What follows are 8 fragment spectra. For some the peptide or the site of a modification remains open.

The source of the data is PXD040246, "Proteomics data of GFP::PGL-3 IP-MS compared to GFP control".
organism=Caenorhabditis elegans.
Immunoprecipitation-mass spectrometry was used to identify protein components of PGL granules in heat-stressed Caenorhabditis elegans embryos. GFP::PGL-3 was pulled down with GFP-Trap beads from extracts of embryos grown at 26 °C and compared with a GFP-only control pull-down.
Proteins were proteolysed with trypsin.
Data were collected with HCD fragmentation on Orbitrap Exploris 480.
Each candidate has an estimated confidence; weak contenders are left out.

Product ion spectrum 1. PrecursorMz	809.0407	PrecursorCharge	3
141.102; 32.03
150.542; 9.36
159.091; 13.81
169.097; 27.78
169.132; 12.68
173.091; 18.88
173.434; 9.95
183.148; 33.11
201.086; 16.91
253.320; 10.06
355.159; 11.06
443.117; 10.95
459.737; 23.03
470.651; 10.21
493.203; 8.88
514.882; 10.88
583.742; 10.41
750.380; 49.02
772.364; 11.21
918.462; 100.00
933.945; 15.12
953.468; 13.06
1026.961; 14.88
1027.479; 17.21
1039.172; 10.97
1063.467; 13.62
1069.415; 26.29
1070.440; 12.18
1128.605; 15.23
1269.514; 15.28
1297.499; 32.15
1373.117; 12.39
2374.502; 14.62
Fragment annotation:
| m/z | ion |
|---|---|
| 750.380 | y6 |
| 918.462 | y8 |
| 459.737 | y8²⁺ |
| 1128.605 | y10 |
| 933.945 | y18²⁺ |
| 1026.961 | y19²⁺ |
| 201.086 | b2 |
| 1069.415 | b11 |
| 1297.499 | b13 |
| 355.159 | b4-H2O |
| 173.091 | a2 |
| 1269.514 | a13 |
| 141.102 | internal PA-CO |
| 169.097 | internal PA |
| 159.091 | Imm-W |
Ranking:
- AETAWGSGDATPMPLPAPTNQYK + a sodium ion in place of a proton (+21.982 Da) (site open), low, 40%
- another sequence or form, low, 60%

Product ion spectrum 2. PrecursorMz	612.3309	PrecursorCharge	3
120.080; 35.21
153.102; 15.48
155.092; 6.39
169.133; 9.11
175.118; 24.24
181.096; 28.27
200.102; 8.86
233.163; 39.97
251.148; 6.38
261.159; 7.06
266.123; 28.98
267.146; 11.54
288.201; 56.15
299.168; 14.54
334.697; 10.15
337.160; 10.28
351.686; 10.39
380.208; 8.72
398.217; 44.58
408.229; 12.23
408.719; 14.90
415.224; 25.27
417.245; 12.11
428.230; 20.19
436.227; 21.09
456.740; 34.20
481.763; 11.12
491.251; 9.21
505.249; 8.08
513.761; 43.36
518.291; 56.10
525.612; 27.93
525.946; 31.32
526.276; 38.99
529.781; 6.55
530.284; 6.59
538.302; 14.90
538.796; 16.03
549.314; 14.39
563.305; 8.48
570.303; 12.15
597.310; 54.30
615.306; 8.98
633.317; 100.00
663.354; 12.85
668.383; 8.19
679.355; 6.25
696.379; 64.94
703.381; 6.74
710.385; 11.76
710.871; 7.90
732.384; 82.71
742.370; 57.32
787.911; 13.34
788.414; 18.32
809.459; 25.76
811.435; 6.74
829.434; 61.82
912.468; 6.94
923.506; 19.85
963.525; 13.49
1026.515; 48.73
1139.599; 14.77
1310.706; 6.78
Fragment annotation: -
Ranking: unknown

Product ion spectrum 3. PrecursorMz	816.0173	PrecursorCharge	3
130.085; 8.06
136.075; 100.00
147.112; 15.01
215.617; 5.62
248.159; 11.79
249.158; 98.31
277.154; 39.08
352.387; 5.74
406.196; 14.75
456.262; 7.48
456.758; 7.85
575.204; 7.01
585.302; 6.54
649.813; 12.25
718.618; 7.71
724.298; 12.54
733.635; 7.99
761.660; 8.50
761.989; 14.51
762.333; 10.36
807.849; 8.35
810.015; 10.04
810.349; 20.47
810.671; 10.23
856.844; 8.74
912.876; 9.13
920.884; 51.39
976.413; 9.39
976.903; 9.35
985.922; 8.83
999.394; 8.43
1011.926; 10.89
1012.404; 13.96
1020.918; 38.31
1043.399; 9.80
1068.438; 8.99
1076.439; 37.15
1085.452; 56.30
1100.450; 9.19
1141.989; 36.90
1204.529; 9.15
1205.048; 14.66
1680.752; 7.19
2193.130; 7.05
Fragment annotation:
| m/z | ion |
|---|---|
| 147.112 | y1 |
| 248.159 | y2 |
| 456.262 | y7²⁺ |
| 585.302 | y9²⁺ |
| 649.813 | y10²⁺ |
| 807.849 | y12²⁺ |
| 920.884 | y14²⁺ |
| 1020.918 | y16²⁺ |
| 1085.452 | y17²⁺ |
| 1141.989 | y18²⁺ |
| 761.660 | y18³⁺ |
| 277.154 | b2 |
| 406.196 | b3 |
| 1043.399 | b16²⁺ |
| 130.085 | y1-NH3 |
| 976.413 | y15-H2O²⁺ |
| 976.903 | y15-NH3²⁺ |
| 1011.926 | y16-H2O²⁺ |
| 1012.404 | y16-NH3²⁺ |
| 1076.439 | y17-H2O²⁺ |
| 249.158 | a2 |
| 810.015 | precursor-H2O³⁺ |
| 810.349 | precursor-NH3³⁺ |
| 136.075 | Imm-Y |
| 761.989 | y18³⁺+i |
Ranking:
- YLEAEPEYDEEEHREQITK with a calcium ion in place of two protons (+37.947 Da); the site is not settled, high, 90%

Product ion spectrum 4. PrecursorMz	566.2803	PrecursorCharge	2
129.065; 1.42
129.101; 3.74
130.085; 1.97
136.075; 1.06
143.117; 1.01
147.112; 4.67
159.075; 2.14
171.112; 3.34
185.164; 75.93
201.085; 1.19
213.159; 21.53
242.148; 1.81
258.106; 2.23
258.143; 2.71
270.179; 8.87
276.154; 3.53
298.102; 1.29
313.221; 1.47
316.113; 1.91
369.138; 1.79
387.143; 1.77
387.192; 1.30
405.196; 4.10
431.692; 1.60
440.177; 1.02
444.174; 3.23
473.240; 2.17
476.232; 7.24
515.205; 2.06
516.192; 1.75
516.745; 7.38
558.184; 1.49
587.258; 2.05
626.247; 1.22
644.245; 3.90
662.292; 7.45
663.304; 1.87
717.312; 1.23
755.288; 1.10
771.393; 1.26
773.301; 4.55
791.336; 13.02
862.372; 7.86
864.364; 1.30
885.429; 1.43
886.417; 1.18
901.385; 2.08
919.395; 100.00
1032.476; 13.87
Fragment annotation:
| m/z | ion |
|---|---|
| 147.112 | y1 |
| 276.154 | y2 |
| 405.196 | y3 |
| 476.232 | y4 |
| 662.292 | y5 |
| 791.336 | y6 |
| 862.372 | y7 |
| 431.692 | y7²⁺ |
| 919.395 | y8 |
| 1032.476 | y9 |
| 516.745 | y9²⁺ |
| 213.159 | b2 |
| 270.179 | b3 |
| 129.101 | y1-H2O |
| 130.085 | y1-NH3 |
| 258.143 | y2-H2O |
| 901.385 | y8-H2O |
| 185.164 | a2 |
| 129.065 | internal GA |
| 143.117 | internal LG-CO |
| 171.112 | internal LG |
| 201.085 | internal AE |
| 242.148 | internal LGA |
| 258.106 | internal E[+57.0215]A |
| 298.102 | internal EE[+57.0215]-H2O |
| 316.113 | internal EE[+57.0215] |
| 516.192 | internal EE[+57.0215]AE |
Ranking:
- VLGAEE[+57.0215]AEEK, moderate, 70%
- VLGAE[+57.0215]EAEEK, very low, 5%
- another sequence or form, very low, 25%

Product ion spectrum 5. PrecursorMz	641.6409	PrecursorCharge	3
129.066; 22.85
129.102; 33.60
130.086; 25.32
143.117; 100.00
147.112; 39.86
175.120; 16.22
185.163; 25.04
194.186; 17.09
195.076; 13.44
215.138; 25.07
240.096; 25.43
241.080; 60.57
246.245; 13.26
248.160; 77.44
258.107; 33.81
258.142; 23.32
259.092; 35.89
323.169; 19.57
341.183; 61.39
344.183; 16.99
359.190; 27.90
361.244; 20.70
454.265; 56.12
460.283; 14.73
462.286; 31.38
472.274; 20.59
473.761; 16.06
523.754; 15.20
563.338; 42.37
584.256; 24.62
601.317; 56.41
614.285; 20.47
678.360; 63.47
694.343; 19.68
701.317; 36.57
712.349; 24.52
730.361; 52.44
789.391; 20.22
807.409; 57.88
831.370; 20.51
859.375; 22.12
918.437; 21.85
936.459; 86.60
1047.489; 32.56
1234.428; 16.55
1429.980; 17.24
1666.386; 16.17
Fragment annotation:
| m/z | ion |
|---|---|
| 147.112 | y1 |
| 248.160 | y2 |
| 361.244 | y3 |
| 462.286 | y4 |
| 563.338 | y5 |
| 678.360 | y6 |
| 807.409 | y7 |
| 936.459 | y8 |
| 258.142 | b2 |
| 359.190 | b3 |
| 472.274 | b4 |
| 601.317 | b5 |
| 730.361 | b6 |
| 129.102 | y1-H2O |
| 130.086 | y1-NH3 |
| 789.391 | y7-H2O |
| 918.437 | y8-H2O |
| 1047.489 | y9-NH3 |
| 523.754 | y9-H2O²⁺ |
| 341.183 | b3-H2O |
| 454.265 | b4-H2O |
| 712.349 | b6-H2O |
| 143.117 | a1 |
| 215.138 | internal TL |
| 240.096 | internal EQ-H2O |
| 241.080 | internal EE-H2O |
| 258.107 | internal EQ |
| 259.092 | internal EE |
| 344.183 | internal TLE |
Ranking:
- [+57.0215]-ISTLEEEQEEDTTITK, moderate, 75%
- another sequence or form, very low, 25%

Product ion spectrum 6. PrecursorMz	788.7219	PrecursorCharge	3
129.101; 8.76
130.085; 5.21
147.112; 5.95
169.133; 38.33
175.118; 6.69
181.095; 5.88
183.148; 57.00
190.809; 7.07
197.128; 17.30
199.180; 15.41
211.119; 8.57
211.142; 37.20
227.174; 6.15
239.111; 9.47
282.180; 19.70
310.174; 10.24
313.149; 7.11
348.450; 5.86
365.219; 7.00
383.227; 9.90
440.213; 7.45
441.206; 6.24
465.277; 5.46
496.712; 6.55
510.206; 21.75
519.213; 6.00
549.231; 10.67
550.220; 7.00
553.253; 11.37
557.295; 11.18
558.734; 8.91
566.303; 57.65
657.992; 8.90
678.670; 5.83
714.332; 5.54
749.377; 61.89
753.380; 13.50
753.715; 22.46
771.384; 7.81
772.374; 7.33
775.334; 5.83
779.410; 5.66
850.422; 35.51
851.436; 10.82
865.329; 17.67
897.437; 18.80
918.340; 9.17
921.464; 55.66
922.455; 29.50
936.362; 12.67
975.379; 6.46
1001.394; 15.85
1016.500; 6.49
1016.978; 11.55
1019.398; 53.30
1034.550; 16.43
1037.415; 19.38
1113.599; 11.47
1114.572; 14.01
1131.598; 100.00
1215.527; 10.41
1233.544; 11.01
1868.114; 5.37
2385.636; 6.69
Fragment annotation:
| m/z | ion |
|---|---|
| 147.112 | y1 |
| 310.174 | y2 |
| 553.253 | y4 |
| 749.377 | y6 |
| 850.422 | y7 |
| 921.464 | y8 |
| 1034.550 | y9 |
| 1131.598 | y10 |
| 566.303 | y10²⁺ |
| 549.231 | b5 |
| 865.329 | b9 |
| 936.362 | b10 |
| 1037.415 | b11 |
| 1233.544 | b13 |
| 129.101 | y1-H2O |
| 130.085 | y1-NH3 |
| 1113.599 | y10-H2O |
| 1114.572 | y10-NH3 |
| 557.295 | y10-H2O²⁺ |
| 313.149 | b4-H2O |
| 1019.398 | b11-H2O |
| 1215.527 | b13-H2O |
| 169.133 | internal PV-CO |
| 183.148 | internal PL-CO |
| 197.128 | internal PV |
| 211.142 | internal PL |
| 282.180 | internal PLA |
| 383.227 | internal PLAT |
| 440.213 | internal PVNE |
Ranking:
- TGTAW[+31.9898]GSGDATPVPLATPVNEYK, high, 90%
Chemical formula: C104H158N26O37; Matched intensity: 69%; Cleavages seen: 12 of 22

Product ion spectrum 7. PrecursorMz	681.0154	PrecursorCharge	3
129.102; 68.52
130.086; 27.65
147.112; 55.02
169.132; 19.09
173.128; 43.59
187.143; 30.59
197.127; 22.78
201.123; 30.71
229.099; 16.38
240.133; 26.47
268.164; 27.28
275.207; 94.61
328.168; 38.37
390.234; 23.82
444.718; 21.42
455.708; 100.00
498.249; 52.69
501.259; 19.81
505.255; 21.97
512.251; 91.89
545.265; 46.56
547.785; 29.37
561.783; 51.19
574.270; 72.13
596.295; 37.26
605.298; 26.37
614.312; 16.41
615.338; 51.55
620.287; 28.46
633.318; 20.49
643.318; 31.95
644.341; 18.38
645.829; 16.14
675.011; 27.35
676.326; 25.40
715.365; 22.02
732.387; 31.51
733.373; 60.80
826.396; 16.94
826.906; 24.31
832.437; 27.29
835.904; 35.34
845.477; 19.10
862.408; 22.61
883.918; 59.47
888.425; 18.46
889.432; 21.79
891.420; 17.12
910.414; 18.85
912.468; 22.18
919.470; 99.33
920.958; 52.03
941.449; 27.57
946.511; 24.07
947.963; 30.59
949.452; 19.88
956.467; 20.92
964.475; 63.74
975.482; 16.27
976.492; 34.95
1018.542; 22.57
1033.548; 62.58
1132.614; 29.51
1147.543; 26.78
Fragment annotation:
| m/z | ion |
|---|---|
| 147.112 | y1 |
| 275.207 | y2 |
| 390.234 | y3 |
| 505.255 | y4 |
| 620.287 | y5 |
| 733.373 | y6 |
| 832.437 | y7 |
| 919.470 | y8 |
| 1018.542 | y9 |
| 835.904 | y15²⁺ |
| 920.958 | y17²⁺ |
| 614.312 | y17³⁺ |
| 964.475 | y18²⁺ |
| 643.318 | y18³⁺ |
| 201.123 | b2 |
| 910.414 | b9 |
| 455.708 | b9²⁺ |
| 512.251 | b10²⁺ |
| 561.783 | b11²⁺ |
| 605.298 | b12²⁺ |
| 826.396 | b16²⁺ |
| 883.918 | b17²⁺ |
| 947.963 | b18²⁺ |
| 129.102 | y1-H2O |
| 130.086 | y1-NH3 |
| 715.365 | y6-H2O |
| 501.259 | y9-NH3²⁺ |
| 826.906 | y15-H2O²⁺ |
| 240.133 | b3-H2O |
| 596.295 | b12-H2O²⁺ |
| 645.829 | b13-H2O²⁺ |
| 173.128 | a2 |
| 675.011 | precursor-H2O³⁺ |
Ranking:
- LSGLGHAHDLVSVIDDDKK with a sodium ion in place of a proton (+21.982 Da) (unlocalised), high, 90%

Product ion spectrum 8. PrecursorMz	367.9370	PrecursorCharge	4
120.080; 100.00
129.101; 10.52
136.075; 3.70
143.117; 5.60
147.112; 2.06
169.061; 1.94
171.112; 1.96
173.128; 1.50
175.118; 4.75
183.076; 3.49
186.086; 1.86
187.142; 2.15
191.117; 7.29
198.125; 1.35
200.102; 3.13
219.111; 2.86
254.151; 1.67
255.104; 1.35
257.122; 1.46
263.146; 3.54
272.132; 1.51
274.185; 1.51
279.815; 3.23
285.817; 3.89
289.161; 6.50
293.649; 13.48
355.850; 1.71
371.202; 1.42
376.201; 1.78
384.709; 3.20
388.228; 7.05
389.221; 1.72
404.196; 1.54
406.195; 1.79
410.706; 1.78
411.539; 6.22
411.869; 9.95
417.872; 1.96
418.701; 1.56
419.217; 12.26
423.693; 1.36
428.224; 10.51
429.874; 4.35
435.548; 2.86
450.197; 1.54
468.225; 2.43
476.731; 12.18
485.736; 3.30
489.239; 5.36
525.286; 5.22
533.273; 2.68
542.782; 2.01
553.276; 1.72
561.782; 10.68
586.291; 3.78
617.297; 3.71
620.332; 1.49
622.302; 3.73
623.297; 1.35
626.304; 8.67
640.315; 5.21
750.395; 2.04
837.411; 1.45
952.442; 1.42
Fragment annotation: -
Ranking: none found